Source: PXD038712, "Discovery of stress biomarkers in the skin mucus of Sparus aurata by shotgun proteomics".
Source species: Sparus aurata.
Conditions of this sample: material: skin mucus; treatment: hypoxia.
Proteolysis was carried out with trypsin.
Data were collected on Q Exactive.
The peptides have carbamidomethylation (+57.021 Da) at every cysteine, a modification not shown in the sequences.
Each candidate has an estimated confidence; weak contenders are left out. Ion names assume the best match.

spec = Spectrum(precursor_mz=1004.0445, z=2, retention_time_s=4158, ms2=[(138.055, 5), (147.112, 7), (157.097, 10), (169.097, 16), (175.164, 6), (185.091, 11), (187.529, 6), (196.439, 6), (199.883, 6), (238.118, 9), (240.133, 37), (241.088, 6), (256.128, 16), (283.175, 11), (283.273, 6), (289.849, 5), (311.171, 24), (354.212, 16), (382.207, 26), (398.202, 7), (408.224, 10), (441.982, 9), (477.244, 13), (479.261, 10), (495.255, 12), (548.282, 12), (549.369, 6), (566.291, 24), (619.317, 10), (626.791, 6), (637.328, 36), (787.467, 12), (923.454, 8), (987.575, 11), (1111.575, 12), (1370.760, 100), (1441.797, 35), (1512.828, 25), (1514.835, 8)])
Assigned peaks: 147.112: y1, 157.097: a2, 169.097: internal PA, 185.091: b2, 238.118: b3-18, 240.133: internal APA, 256.128: b3, 311.171: internal APAA, 382.207: internal PAAAA, 408.224: internal PAPAA, 477.244: b6-18, 479.261: internal PAPAAA, 495.255: b6, 548.282: b7-18, 566.291: b7, 619.317: b8-18, 637.328: b8, 787.467: y7, 987.575: y9, 1370.760: y13, 1441.797: y14, 1512.828: y15
Matches:
1. SPAPAAAAPSAQSLQQTAVLK	0.90
Modified residues: none
Theoretical neutral mass: 2006.0797 Da
Mass error: -2.6 ppm
Bonds covered: 8 of 20
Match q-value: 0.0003
Protein match: Host cell factor 1 (hcfc1a, A0A671W5X0)
Observed mass: 2006.074 Da